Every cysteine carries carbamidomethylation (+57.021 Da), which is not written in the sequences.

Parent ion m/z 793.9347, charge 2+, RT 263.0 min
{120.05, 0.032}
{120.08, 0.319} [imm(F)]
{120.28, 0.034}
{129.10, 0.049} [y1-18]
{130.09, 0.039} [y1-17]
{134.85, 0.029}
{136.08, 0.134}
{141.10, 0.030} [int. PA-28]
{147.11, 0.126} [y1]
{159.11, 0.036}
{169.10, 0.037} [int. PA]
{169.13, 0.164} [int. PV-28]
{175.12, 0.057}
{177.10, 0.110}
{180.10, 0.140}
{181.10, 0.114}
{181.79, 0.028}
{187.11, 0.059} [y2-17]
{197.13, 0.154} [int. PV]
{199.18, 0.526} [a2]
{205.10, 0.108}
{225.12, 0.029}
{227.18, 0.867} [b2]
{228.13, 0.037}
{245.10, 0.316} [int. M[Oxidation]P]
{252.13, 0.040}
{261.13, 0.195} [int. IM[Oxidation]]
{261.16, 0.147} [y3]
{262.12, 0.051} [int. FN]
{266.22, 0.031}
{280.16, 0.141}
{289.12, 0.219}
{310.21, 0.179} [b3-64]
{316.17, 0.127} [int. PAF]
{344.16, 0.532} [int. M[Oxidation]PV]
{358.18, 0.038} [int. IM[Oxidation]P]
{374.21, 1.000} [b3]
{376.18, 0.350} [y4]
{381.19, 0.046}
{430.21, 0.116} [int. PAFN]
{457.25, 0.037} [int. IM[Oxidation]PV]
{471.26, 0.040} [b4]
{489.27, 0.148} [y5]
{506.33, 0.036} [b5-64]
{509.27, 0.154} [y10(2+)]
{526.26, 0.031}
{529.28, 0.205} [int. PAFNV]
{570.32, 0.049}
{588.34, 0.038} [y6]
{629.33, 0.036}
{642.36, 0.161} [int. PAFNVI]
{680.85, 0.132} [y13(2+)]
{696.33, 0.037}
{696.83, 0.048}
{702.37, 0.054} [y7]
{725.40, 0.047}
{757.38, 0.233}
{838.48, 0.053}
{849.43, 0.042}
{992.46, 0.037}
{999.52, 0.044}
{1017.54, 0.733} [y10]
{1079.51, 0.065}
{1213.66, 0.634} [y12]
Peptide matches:
1. IIM[Oxidation]PVPAFNVIN[Deamidated]GGK - firm, 99%
Modifications: oxidation on M3 and deamidation on N12 | Molecular formula: C73H119N17O20S | Monoisotopic mass: 1585.8538 Da | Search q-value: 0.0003

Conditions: Biological source: Trichoplax sp. H2. Sample conditions: material: whole animals. Digestion was done with trypsin. For these measurements the instrument was Q Exactive and fragmentation was done by HCD.